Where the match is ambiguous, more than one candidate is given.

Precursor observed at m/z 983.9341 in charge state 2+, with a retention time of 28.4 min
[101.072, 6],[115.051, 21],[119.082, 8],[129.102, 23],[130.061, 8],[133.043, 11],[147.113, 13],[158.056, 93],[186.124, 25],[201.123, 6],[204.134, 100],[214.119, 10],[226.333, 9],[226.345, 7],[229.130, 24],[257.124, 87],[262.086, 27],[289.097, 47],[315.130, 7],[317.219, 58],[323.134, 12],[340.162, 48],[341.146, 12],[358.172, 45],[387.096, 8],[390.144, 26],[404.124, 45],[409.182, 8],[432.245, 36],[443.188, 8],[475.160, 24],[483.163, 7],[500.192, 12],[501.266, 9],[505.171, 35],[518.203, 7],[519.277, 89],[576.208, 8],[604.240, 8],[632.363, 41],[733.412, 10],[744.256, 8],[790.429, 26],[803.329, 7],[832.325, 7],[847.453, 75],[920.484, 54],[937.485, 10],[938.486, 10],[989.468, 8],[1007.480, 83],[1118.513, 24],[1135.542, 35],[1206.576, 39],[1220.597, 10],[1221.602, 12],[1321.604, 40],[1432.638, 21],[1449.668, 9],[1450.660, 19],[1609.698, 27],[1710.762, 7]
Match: (+43.01)-NVTC(+57.02)QDAQC(+57.02)GGTLSDLGK
P(correct): 0.90
Alternatives: nothing close
Modified residues: carbamylation on the N-terminus, carbamidomethylation on C4 and carbamidomethylation on C9
Formula: C76H127N25O32S2
Mass error: +0.8 ppm
Bonds covered: 17 of 17
Observed mass: 1965.854 Da
Interpreted peaks:
ion	m/z
y1	147.113
y2	204.134
y3	317.219
y4	432.245
y5	519.277
y6	632.363
y7	733.412
y8	790.429
y9	847.453
y10	1007.480
y11	1135.542
y12	1206.576
y13	1321.604
y14	1449.668
y15	1609.698
b1	158.056
b2	257.124
b3	358.172
b4	518.203
b7	832.325
y1-H2O	129.102
y2-H2O	186.124
y5-H2O	501.266
y10-H2O	989.468
y11-NH3	1118.513
y14-NH3	1432.638
b3-H2O	340.162
b3-NH3	341.146
b4-H2O	500.192
b6-NH3	744.256
a1	130.061
a2	229.130
internal GG	115.051
internal VT	201.123
internal TC(+57.02)	262.086
internal C(+57.02)Q	289.097
internal QDA	315.130
internal TC(+57.02)Q	390.144
internal C(+57.02)QD	404.124
internal QDAQ	443.188
internal C(+57.02)QDA	475.160
internal TC(+57.02)QD	505.171
Q immonium	101.072
C(cam) immonium	133.043

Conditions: Material from Mus musculus was analysed. Recorded for this sample: strain: NIH3T3; material: cell lysate; extract: biotinylated 20(S)-hydroxycholesterol probe pulldown. Proteins were digested with trypsin. For these spectra the fragmentation method was HCD.